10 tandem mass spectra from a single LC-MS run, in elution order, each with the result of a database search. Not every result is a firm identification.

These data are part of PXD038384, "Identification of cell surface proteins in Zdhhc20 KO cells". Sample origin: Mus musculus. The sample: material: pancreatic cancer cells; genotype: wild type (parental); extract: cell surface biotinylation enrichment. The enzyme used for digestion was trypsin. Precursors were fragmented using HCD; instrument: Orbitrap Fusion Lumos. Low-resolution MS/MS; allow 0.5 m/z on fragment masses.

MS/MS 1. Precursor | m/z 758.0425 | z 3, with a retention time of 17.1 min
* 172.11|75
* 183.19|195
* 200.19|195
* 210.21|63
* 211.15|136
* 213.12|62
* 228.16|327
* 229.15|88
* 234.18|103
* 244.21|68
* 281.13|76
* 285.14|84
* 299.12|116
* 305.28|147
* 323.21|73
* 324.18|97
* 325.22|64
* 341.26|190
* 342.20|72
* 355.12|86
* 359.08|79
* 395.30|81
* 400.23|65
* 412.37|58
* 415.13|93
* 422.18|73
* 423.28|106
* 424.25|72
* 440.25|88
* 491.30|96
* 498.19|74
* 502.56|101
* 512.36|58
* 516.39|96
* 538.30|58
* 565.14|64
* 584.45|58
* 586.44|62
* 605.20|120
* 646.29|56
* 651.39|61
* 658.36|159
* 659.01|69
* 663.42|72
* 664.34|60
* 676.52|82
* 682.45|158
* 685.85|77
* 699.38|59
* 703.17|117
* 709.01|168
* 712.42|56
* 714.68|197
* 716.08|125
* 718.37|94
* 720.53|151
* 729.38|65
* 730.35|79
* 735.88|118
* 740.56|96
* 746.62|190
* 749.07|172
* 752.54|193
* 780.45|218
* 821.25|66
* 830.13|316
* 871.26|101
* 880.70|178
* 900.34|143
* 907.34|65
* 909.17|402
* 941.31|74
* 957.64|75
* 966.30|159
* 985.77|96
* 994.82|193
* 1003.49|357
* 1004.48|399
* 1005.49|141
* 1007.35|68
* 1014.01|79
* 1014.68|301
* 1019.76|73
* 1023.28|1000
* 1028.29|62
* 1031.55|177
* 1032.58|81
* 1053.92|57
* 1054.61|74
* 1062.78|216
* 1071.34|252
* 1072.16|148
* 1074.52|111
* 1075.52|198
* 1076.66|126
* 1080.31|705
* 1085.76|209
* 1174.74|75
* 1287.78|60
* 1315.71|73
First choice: INGGNGTVEDRKPSELNGEASK (0.99)
Fragment assignments:
ion	m/z
a2+	200.19
b2-H2O+	210.21
b2-NH3+	211.15
b2+	228.16
y2+	234.18
b3+	285.14
y3+	305.28
b4-H2O+	324.18
y5+	491.30
y10++	516.39
y6+	605.20
y12++	658.36
y20+++	682.45
y13++	716.08
y7+	718.37
y21+++	720.53
y14++	780.45
y15++	830.13
y16++	880.70
y17++	909.17
y18++	966.30
y19++	994.82
y20++	1023.28
y10+	1031.55
y10+ iso1	1032.58
y21++	1080.31
y12+	1315.71

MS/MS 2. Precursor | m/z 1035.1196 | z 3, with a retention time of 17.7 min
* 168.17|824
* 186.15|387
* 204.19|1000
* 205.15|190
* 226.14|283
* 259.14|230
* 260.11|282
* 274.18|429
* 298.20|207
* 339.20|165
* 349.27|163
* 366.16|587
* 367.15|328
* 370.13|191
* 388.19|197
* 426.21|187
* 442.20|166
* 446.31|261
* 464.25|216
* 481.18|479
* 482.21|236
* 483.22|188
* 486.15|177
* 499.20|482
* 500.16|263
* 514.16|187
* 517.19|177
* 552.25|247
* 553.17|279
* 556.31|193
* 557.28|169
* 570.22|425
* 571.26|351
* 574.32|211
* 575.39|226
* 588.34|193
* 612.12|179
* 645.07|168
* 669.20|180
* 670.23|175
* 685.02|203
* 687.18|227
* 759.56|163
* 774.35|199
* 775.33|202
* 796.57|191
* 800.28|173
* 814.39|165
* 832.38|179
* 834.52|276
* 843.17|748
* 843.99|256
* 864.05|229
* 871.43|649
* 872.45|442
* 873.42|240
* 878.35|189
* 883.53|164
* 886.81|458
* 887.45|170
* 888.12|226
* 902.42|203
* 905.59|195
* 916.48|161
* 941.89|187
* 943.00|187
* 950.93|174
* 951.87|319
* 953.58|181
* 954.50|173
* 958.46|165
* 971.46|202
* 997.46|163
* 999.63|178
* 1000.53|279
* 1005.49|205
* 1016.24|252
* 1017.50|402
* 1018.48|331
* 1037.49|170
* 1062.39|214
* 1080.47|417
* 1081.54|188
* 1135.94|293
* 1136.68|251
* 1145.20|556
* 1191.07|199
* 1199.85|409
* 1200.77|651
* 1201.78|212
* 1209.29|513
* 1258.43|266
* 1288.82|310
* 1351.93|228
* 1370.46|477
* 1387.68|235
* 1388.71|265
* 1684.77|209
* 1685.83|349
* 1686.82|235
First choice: ENGTDAVQEEEESPAEGSKDEPAEQ[+0.9840]GELK (0.10) / ENGTDAVQEEEESPAEGSKDEPAEQGELK isolated at M+1 (0.05) / ENGTDAVQ[+0.9840]EEEESPAEGSKDEPAEQGELK (0.05)
Fragment assignments, taking the likeliest candidate:
ion	m/z
b2-H2O+	226.14
y2+	260.11
y7++	388.19
y4+	446.31
b5-H2O+	499.20
b5+	517.19
b6-H2O+	570.22
y5+	575.39
b6+	588.34
b7-H2O+	669.20
y14++	759.56
y7+	775.33
y16++	843.17
b17++ or y17++	886.81
y18++	951.87
y19++	1016.24
y20++	1080.47
y21++	1145.20
b23++	1200.77
y22++	1209.29
y23++	1258.43
y25++	1351.93
y13+	1388.71
y16+	1685.83
y16+ iso1	1686.82

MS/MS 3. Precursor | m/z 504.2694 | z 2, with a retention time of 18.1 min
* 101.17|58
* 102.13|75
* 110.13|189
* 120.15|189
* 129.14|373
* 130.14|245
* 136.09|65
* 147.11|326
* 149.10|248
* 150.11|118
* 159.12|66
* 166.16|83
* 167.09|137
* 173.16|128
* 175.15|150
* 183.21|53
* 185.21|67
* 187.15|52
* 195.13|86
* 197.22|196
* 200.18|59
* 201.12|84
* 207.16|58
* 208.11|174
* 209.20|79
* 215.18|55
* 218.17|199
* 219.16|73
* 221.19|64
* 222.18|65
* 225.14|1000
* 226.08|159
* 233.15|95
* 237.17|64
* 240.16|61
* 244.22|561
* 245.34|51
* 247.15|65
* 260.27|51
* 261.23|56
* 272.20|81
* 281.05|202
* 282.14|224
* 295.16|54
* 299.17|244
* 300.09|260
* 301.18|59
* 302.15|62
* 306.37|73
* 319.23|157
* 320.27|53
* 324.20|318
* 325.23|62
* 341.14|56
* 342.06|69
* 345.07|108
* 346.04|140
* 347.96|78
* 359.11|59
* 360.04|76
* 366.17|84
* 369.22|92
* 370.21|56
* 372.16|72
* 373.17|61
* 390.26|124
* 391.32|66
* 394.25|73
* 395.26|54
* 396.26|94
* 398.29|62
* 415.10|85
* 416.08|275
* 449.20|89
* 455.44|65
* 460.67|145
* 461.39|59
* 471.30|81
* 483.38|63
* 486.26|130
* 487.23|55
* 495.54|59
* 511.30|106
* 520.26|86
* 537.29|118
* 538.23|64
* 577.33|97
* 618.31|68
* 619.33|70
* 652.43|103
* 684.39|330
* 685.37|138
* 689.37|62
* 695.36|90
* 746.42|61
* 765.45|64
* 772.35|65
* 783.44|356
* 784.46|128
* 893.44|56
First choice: SHVFFATAK (0.99)
Fragment assignments:
ion	m/z
Imm-H	110.13
Imm-F	120.15
y1-H2O+	129.14
y1+	147.11
a2+	197.22
y2-H2O+	200.18
y2-NH3+	201.12
b2-H2O+	207.16
y2+	218.17
b2+	225.14
y3-NH3+	302.15
y3+	319.23
b3+	324.20
y4-H2O+	372.16
y4+	390.26
b4+	471.30
y5-NH3+	520.26
y5+	537.29
b5+	618.31
y6+	684.39
y6+ iso1	685.37
b6+	689.37
y7-H2O+	765.45
b7-H2O+	772.35
y7+	783.44
y7+ iso1	784.46

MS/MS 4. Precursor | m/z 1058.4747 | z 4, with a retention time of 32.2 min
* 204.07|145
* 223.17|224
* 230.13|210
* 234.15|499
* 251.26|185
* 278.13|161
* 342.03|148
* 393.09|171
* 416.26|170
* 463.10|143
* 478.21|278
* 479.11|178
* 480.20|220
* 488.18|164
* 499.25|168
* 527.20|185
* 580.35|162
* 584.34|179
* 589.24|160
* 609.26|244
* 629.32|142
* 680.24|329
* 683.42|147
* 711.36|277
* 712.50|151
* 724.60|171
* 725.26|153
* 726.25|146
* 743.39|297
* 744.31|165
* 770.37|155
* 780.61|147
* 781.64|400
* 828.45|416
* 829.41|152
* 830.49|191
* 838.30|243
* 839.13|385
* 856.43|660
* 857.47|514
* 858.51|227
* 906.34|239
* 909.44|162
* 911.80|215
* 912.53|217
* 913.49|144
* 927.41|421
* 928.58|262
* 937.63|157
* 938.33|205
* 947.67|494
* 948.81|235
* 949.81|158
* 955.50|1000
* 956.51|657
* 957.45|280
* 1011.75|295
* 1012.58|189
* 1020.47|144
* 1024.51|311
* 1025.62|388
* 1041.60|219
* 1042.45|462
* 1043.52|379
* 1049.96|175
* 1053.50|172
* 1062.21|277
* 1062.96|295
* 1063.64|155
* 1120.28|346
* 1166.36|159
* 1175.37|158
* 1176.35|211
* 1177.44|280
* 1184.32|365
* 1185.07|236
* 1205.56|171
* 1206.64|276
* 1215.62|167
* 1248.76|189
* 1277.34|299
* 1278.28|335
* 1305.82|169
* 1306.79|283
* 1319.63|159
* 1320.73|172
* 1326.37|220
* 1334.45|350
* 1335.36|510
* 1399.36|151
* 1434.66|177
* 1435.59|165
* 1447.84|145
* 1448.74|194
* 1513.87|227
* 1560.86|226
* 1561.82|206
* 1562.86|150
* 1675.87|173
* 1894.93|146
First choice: EDIRDNIVSYNDEGGGEEDTQAFDIGTLRN[+0.9840]PEAMEDSK (0.55) / EDIRDNIVSYNDEGGGEEDTQAFDIGTLRNPEAMEDSK isolated at M+1 (0.30)
Fragment assignments, taking the likeliest candidate:
ion	m/z
y2+	234.15
y4+	478.21
y10++	589.24
y5+	609.26
b5+	629.32
y6+	680.24
b6+	743.39
b6+ iso1	744.31
y14++	781.64
a7+	828.45
y15++	839.13
b7+	856.43
y8+	906.34
y16++	912.53
b8+	955.50
b8+ iso1	956.51
b9-H2O+	1024.51
b9+	1042.45
b9+ iso1	1043.52
y19++	1062.96
y20++	1120.28
y10+	1177.44
y21++	1184.32
b10+	1205.56
b23++	1278.28
b11+	1319.63
y25++	1334.45
y26++	1399.36
b12+	1434.66
b12+ iso1	1435.59
y13+	1448.74
y28++	1513.87
y17+	1894.93

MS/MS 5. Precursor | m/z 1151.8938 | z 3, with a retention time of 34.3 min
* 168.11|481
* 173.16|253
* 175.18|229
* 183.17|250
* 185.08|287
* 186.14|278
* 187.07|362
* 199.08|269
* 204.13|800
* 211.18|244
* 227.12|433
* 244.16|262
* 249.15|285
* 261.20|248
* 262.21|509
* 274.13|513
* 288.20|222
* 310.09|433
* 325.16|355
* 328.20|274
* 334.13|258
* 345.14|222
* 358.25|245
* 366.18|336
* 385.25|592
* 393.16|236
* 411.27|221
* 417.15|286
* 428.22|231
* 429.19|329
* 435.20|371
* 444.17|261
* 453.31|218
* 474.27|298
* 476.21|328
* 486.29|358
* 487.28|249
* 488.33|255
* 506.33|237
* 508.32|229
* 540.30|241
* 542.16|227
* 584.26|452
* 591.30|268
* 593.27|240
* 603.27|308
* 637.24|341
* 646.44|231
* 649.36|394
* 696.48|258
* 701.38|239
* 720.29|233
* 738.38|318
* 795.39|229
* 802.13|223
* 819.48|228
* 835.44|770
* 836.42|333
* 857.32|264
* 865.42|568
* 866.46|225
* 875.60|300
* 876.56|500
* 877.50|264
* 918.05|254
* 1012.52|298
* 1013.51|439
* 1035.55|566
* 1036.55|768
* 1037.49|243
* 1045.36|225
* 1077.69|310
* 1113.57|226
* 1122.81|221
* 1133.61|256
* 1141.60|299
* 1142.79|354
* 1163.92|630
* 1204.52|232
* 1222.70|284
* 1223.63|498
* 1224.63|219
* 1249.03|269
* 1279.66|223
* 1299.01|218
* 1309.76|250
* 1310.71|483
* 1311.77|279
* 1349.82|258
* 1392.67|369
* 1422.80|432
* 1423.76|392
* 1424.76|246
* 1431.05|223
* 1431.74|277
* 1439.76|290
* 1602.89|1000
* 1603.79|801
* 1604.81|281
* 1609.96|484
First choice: APLPPPEYPNQSMPETTPLNQDTVGEYTPLR isolated at M+1 (0.80) / APLPPPEYPN[+0.9840]QSMPETTPLNQDTVGEYTPLR (0.05)
Fragment assignments, taking the likeliest candidate:
ion	m/z
y1+	175.18
y2+	288.20
y5++	325.16
y3+	385.25
b5+	476.21
y4+	486.29
y5+	649.36
y14++	802.13
y7+	835.44
y7+ iso1	836.42
b8+	865.42
b8+ iso1	866.46
b16++	875.60
y9+	1035.55
b11+	1204.52
b24++	1309.76
y12+	1392.67
b13+	1422.80
b13+ iso1	1423.76
y25-H2O++	1431.74
y14+	1602.89
y14+ iso1	1603.79

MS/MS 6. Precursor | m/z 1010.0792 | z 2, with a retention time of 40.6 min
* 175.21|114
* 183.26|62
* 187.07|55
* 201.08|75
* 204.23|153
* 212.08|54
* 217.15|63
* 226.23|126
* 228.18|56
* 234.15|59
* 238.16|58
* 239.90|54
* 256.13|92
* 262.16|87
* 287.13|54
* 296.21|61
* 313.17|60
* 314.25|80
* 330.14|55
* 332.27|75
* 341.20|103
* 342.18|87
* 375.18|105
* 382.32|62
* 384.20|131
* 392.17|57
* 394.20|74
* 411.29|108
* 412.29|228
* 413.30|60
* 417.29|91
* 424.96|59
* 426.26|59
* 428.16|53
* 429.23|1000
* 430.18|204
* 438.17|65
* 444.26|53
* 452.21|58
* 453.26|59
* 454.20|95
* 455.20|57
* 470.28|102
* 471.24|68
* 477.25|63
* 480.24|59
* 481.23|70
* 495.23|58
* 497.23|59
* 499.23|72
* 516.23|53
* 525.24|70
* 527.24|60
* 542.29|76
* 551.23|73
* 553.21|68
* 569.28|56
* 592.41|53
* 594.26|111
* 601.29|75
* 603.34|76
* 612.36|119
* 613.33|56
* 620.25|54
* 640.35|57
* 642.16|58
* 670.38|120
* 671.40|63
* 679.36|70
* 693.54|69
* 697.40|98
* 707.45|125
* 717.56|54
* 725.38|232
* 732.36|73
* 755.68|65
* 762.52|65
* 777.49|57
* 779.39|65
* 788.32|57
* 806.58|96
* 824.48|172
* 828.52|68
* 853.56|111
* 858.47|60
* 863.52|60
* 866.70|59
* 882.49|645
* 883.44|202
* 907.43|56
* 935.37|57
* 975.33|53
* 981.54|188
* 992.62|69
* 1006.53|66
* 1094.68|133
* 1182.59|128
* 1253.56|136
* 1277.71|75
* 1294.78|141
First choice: LSLPGTGVSLLVPN[+0.9840]GAIPQGK (0.95)
Fragment assignments:
ion	m/z
b2+	201.08
y2+	204.23
b3-H2O+	296.21
y3+	332.27
b4+	411.29
y4-NH3+	412.29
y4-NH3+ iso1	413.30
y4+	429.23
y4+ iso1	430.18
y5+	542.29
b6+	569.28
y7+	670.38
y7+ iso1	671.40
a8+ or y14++	697.40
b8-H2O+	707.45
b8+	725.38
y18++	853.56
y9+	882.49
y9+ iso1	883.44
y10+	981.54
y11+	1094.68
y13-NH3+	1277.71
y13+	1294.78

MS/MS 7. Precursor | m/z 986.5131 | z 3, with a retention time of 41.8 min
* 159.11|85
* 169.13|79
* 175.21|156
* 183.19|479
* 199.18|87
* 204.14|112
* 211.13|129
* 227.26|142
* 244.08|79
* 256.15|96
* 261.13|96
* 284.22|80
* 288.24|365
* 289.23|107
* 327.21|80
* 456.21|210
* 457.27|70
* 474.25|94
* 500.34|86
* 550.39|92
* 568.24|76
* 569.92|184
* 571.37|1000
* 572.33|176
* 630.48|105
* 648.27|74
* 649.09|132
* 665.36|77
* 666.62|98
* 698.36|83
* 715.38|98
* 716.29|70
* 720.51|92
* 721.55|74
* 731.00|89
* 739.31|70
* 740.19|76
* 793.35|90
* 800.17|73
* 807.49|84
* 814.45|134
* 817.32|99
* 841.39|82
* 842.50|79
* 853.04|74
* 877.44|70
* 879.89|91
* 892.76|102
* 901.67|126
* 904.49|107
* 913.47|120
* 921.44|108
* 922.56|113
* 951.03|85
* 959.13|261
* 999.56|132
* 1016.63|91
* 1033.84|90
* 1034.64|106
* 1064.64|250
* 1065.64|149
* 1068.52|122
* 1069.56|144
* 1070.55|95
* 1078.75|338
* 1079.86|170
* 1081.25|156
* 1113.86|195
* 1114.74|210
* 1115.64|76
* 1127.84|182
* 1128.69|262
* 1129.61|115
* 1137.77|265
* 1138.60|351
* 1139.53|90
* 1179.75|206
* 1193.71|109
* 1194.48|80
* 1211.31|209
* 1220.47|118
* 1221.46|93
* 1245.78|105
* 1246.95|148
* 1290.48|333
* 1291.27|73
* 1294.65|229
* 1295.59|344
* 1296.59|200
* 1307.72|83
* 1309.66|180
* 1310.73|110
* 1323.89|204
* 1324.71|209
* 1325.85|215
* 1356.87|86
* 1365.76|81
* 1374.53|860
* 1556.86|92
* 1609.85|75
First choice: PLPASAFIEDGRFSLSMPQVQDPSLVR (0.98)
Fragment assignments:
ion	m/z
y1+	175.21
a2+	183.19
b2+	211.13
y2-H2O+	256.15
y4-H2O+	456.21
y4-H2O+ iso1	457.27
y4+	474.25
y10++	569.92
y5+	571.37
y5+ iso1	572.33
y7+	814.45
b17-H2O++	901.67
y8+	913.47
b18++ or y17++	959.13
y18++	1016.63
y19++	1081.25
y20++	1137.77
y10+	1138.60
y10+ iso1	1139.53
y21++	1211.31
y22++	1246.95
y23++	1290.48
y24++	1325.85
y12+	1356.87
y25++	1374.53
y14+	1556.86

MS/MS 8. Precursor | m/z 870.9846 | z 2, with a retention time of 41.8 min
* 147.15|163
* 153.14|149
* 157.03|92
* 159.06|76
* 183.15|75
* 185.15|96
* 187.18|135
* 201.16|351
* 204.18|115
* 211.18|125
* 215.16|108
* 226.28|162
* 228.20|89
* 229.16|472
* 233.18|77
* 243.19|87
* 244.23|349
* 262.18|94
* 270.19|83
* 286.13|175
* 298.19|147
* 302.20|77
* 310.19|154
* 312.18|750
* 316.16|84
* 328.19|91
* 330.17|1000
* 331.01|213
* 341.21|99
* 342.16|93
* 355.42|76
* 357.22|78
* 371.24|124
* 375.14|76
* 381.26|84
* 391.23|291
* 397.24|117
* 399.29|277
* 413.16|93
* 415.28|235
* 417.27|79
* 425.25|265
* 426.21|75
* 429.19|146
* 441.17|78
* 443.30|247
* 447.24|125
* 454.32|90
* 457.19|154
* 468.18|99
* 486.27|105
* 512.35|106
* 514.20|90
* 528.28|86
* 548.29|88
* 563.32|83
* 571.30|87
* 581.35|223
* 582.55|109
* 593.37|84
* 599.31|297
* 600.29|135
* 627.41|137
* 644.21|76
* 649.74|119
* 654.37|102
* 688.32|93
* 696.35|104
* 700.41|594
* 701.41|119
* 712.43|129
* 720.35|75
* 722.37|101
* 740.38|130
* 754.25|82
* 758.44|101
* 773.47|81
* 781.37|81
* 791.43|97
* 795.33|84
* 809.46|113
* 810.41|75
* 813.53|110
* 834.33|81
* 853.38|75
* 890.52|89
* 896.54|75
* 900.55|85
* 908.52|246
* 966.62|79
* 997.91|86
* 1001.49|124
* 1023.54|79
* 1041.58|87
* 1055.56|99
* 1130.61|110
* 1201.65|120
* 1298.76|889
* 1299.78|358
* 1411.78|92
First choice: GR[+0.9840]DLAILLGMLDPVEK (0.90) / PMTLPAETSLPLVFPK (0.05)
Fragment assignments, taking the likeliest candidate:
ion	m/z
y1+	147.15
a2+	187.18
b2+	215.16
a3+	302.20
b3-H2O+	312.18
b3+	330.17
y3-H2O+	357.22
y3+	375.14
a4+	415.28
b4-H2O+	425.25
b4+	443.30
y4-H2O+	454.32
a5+	486.27
b5+	514.20
a6+	599.31
b6+	627.41
y6+	700.41
y6+ iso1	701.41
a7+	712.43
b7-H2O+	722.37
b7+	740.38
y9+	1001.49
b10-H2O+	1023.54
b10+	1041.58
y12+	1298.76
y12+ iso1	1299.78
y13+	1411.78

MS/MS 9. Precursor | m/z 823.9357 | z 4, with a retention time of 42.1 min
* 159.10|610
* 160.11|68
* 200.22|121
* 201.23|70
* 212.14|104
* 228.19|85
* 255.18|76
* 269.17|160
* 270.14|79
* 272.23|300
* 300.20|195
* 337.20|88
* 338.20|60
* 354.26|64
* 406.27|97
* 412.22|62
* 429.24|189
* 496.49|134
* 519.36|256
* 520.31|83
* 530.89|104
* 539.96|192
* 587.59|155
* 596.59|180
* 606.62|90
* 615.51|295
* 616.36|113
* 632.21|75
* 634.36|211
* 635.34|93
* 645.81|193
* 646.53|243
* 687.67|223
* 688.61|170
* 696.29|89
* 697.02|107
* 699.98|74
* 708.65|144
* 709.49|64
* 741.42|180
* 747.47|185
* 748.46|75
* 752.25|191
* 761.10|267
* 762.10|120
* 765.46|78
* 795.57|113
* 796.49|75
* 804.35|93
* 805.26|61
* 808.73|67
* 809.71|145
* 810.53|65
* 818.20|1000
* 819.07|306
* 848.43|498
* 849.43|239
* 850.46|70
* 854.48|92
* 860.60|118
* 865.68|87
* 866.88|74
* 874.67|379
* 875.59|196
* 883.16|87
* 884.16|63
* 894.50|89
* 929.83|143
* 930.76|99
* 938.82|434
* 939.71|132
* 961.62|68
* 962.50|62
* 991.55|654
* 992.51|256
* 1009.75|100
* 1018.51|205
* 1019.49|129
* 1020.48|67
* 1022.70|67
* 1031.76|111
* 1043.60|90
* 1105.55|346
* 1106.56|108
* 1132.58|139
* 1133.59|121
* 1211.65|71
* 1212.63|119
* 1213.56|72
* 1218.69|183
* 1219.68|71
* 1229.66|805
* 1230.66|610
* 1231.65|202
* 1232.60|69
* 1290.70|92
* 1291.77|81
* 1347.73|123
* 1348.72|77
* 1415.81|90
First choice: KGGLNGVDIHSLVTENIQWPNGITLDLSSGR isolated at M+2 (0.90) / KGGLNGVDIHSLVTENIQWPN[+0.9840]GITLDLSSGR isolated at M+1 (0.05)
Fragment assignments, taking the likeliest candidate:
ion	m/z
Imm-W	159.10
y4+	406.27
b10++	496.49
y5+	519.36
y5+ iso1	520.31
b12++	596.59
y12++	615.51
y6+	634.36
y6+ iso1	635.34
b13++	645.81
b8+	741.42
y7+	747.47
y7+ iso1	748.46
b15++	761.10
b16++	818.20
y8+	848.43
y8+ iso1	849.43
b9+	854.48
b17-H2O++	865.68
b17++	874.67
b18++	938.82
y9+	961.62
b10+	991.55
b10+ iso1	992.51
y10+	1018.51
y10+ iso1	1019.49
b19-H2O++	1022.70
b19++	1031.76
y11+	1132.58
y11+ iso1	1133.59
y12-H2O+	1211.65
y12-NH3+	1212.63
y12-NH3+ iso1	1213.56
y12+	1229.66
y12+ iso1	1230.66
b13+	1290.70
b13+ iso1	1291.77
y13+	1415.81

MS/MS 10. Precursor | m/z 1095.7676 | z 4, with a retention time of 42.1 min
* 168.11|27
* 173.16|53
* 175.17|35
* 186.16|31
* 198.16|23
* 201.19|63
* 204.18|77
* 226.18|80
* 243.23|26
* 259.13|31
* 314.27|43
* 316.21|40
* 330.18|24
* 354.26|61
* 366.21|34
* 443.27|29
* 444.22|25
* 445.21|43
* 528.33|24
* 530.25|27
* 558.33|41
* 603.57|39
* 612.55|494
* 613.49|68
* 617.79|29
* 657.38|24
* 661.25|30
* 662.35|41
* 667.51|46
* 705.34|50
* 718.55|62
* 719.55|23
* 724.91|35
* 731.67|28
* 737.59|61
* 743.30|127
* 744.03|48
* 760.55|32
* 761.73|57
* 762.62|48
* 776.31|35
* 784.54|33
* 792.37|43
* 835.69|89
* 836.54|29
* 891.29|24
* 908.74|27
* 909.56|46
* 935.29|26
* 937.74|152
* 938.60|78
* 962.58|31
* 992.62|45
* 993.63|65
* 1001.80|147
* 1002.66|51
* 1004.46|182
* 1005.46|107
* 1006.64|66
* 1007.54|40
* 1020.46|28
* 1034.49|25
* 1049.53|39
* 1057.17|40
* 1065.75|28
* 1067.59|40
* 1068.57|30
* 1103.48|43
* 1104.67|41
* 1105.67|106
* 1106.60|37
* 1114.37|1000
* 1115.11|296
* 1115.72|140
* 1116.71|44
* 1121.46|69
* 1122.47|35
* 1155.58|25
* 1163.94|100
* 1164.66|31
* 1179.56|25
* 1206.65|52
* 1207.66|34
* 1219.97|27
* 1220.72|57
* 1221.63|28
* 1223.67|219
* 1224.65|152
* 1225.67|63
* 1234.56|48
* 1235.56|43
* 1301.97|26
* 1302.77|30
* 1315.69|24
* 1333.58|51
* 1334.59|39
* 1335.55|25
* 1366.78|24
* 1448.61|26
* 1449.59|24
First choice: SLLEDDDM[+15.9949]GELVDAEEYLVPQQGFFSPDPALGTGSTAHRR isolated at M+1 (0.80) / SLLEDDDM[+15.9949]GELVDAEEYLVPQQ[+0.9840]GFFSPDPALGTGSTAHRR (0.10) / SLLEDDDM[+15.9949]GELVDAEEYLVPQ[+0.9840]QGFFSPDPALGTGSTAHRR (0.05)
Fragment assignments, taking the likeliest candidate:
ion	m/z
a2+	173.16
y1+	175.17
b2+	201.19
b5+	558.33
y12++	612.55
y21+++	743.30
y7+	784.54
y16++	835.69
b8+	935.29
y18++	937.74
y19++	1001.80
y20++	1065.75
b10-H2O+	1103.48
y21++	1114.37
b10+	1121.46
b10+ iso1	1122.47
y22++	1163.94
y12+	1223.67
y12+ iso1	1224.65
b11+	1234.56
b11+ iso1	1235.56
b12+	1333.58
b12+ iso1	1334.59
b13+	1448.61
b13+ iso1	1449.59